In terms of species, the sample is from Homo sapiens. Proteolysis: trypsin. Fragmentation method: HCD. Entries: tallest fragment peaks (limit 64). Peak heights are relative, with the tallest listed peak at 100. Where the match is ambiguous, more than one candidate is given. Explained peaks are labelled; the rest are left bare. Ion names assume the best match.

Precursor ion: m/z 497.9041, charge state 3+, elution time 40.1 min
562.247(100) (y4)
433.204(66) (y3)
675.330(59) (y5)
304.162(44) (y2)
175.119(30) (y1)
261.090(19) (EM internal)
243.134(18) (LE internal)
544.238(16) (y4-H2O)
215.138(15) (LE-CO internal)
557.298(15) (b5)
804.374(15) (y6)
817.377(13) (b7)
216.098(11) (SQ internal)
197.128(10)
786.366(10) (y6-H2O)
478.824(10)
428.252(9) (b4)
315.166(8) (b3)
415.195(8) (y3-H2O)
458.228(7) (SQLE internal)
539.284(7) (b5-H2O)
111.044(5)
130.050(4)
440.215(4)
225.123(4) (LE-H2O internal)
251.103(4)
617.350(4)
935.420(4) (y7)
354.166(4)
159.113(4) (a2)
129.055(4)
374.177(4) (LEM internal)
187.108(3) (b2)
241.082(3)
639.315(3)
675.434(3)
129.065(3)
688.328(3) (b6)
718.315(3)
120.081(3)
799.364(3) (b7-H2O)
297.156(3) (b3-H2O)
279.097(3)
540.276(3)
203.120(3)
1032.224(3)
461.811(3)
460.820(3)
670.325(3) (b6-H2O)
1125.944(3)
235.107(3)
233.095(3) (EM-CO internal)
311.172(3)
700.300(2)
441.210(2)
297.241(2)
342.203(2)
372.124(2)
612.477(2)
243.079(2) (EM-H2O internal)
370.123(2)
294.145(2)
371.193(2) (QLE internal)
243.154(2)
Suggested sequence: VSQLEMELEEER
Probability correct: 99%
Modified residues: none
Molecular formula: C61H102N16O25S
Calculated monoisotopic mass: 1490.6923 Da
Protein match: Cingulin-like protein 1 (CGNL1, Q0VF96)
Location: 1070-1081
Observed mass: 1490.690 Da
Order not fixed by the main ion series: V1-S2